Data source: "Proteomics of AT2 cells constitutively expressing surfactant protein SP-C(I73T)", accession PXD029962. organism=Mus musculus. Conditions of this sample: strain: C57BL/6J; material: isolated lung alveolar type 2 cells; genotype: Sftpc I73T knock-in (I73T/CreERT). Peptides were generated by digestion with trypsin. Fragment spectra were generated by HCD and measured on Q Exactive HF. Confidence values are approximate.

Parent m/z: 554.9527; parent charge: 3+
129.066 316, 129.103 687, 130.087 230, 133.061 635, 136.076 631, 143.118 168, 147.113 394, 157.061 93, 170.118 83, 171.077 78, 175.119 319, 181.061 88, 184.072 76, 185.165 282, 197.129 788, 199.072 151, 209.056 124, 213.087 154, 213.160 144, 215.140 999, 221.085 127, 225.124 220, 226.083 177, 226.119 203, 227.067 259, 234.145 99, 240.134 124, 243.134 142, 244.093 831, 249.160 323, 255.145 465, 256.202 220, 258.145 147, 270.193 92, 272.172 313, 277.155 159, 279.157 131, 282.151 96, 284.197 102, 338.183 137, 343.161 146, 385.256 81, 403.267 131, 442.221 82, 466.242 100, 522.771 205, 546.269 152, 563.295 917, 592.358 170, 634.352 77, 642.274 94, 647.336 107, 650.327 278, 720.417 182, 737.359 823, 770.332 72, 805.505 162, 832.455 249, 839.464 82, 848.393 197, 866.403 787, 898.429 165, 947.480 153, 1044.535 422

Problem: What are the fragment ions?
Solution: y1 +K (147.11) | y3 +QK (403.27) | y5 +ED (647.34) | y7 +GK (832.46) | y8 +D (947.48) | y9 +P (1044.54) | y9^2+ (522.77) | b2 +DQ (244.09) | b3 +V (343.16) | y1-H2O (129.10) | y1-NH3 (130.09) | y3-H2O (385.26) | b2-H2O (226.08) | b2-NH3 (227.07) | int PDGKED (642.27) | immonium Y (136.08)

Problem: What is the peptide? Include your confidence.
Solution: DQVIYPDGKEDQKK, 0.99

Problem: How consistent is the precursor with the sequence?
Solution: Calculated m/z 554.9493 implies an error of +6.1 ppm.

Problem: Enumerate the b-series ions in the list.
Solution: b2 and b3.

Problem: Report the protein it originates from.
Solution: ATP-binding cassette sub-family D member 3 (Abcd3, P55096), residues 521 to 534.

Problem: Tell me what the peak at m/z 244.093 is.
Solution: m/z 244.093 is due to b2, that is, the first 2 residues (DQ), charge 1+.